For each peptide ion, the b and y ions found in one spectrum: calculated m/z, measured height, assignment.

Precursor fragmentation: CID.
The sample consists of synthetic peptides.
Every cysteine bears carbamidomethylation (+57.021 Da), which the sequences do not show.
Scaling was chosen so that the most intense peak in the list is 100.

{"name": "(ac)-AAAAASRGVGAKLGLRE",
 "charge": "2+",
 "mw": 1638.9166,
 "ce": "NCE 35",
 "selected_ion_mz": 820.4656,
 "ions": [[256.129, 9, "b3"], [304.162, 1, "y2"], [327.166, 13, "b4"], [398.203, 6, "b5"], [399.217, 2, "b9^2"], [417.246, 2, "y3"], [471.790, 1, "y9^2"], [474.267, 6, "y4"], [485.235, 3, "b6"], [500.301, 3, "y10^2"], [527.294, 1, "b12^2"], [578.352, 3, "y11^2"], [583.836, 4, "b13^2"], [587.351, 7, "y5"], [612.346, 3, "b14^2"], [621.867, 4, "y12^2"], [641.337, 14, "b7"], [657.386, 4, "y13^2"], [668.888, 2, "b15^2"], [692.905, 3, "y14^2"], [698.358, 10, "b8"], [715.446, 6, "y6"], [728.423, 8, "y15^2"], [746.939, 100, "b16^2"], [763.942, 6, "y16^2"], [786.483, 6, "y7"], [797.426, 16, "b9"], [843.505, 14, "y8"], [854.448, 5, "b10"], [925.485, 14, "b11"], [942.573, 10, "y9"], [999.595, 32, "y10"], [1053.580, 15, "b12"], [1166.664, 6, "b13"], [1223.686, 3, "b14"], [1336.770, 5, "b15"]]}

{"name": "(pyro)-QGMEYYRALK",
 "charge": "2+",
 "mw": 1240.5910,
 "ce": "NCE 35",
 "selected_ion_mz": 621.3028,
 "ions": [[260.197, 6, "y2"], [300.101, 40, "b3"], [331.234, 7, "y3"], [407.235, 33, "y6^2"], [429.144, 28, "b4"], [456.189, 15, "b7^2"], [471.756, 12, "y7^2"], [487.335, 29, "y4"], [491.708, 1, "b8^2"], [537.276, 6, "y8^2"], [565.787, 2, "y9^2"], [592.207, 14, "b5"], [650.398, 71, "y5"], [755.271, 2, "b6"], [813.462, 54, "y6"], [911.372, 28, "b7"], [942.504, 7, "y7"], [982.409, 56, "b8"], [1095.493, 100, "b9"]]}

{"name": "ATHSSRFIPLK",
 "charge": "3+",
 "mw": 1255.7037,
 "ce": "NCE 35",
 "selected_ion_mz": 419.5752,
 "ions": [[130.602, 5, "y2^2"], [147.113, 7, "y1"], [173.092, 5, "b2"], [199.095, 1, "b4^2"], [310.151, 4, "b3"], [320.662, 3, "b6^2"], [357.250, 8, "y3"], [387.255, 5, "y6^2"], [394.196, 8, "b7^2"], [397.183, 4, "b4"], [430.771, 5, "y7^2"], [450.738, 18, "b8^2"], [470.334, 13, "y4"], [474.287, 28, "y8^2"], [484.215, 3, "b5"], [499.264, 20, "b9^2"], [542.817, 100, "y9^2"], [555.806, 18, "b10^2"], [593.341, 9, "y10^2"], [900.469, 5, "b8"]]}